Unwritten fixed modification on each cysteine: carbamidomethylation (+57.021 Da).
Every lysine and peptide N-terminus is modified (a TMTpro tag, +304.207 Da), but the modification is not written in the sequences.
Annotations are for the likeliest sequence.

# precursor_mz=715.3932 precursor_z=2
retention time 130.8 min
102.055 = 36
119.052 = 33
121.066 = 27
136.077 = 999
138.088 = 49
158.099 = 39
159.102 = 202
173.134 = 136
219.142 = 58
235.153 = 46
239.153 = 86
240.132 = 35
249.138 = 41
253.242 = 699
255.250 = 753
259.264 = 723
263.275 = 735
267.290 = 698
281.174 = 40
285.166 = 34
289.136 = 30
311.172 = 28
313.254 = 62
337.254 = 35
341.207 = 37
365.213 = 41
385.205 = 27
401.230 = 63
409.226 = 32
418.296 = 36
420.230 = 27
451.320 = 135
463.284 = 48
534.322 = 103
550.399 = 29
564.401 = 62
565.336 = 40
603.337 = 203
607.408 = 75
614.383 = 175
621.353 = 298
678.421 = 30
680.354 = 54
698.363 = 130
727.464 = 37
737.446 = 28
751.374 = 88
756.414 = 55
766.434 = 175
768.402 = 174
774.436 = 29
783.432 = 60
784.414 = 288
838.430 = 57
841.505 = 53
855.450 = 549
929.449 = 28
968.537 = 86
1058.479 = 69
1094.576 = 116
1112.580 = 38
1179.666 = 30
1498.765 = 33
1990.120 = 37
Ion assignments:
463.284 → b2 +SA
534.322 → b3 +A
621.353 → b4 +S
784.414 → b5 +Y
855.450 → b6 +A
968.537 → b7 +L
1112.580 → b9 +GS
603.337 → b4-H2O
1094.576 → b9-H2O
136.077 → Y immonium
Hits:
  SAASYALGSISV, 99%
Mods: only the fixed ones
Mass error: -4.6 ppm
Explained intensity: 29%
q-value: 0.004
Observed mass: 1428.772 Da
Order taken from the database: S1-A2, G8-S9, I10-V12

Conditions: The origin of the sample is Cricetulus griseus. Sample conditions: run type: fraction series; strain: CHO-K1 GS; material: cells; extract: tryptic peptides, high pH reversed-phase fraction; fraction: fraction 3. Digestion protease: trypsin. Spectra were acquired on timsTOF Pro.